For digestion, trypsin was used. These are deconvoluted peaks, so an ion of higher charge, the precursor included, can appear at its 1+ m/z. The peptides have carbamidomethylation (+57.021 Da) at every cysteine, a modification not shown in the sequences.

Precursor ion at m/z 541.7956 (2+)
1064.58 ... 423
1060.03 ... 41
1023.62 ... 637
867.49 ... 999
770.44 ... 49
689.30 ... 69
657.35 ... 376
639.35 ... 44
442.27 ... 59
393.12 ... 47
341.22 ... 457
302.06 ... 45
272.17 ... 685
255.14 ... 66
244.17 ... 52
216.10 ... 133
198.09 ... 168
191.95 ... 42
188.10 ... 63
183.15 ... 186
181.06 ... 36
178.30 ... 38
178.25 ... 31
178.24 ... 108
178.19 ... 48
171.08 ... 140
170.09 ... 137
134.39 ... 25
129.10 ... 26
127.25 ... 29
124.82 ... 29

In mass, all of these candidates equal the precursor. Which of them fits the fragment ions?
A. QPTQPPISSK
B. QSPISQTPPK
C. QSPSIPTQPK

B, sequence QSPISQTPPK. b and y ions that find a matching peak: 0 for A, 7 for B and 4 for C.

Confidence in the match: 0.99
Fragment matches:
129.10: y1-H2O
188.10: a2
198.09: b2-H2O
216.10: b2
244.17: y2
341.22: y3
442.27: y4
639.35: y6-H2O
657.35: y6
770.44: y7
867.49: y8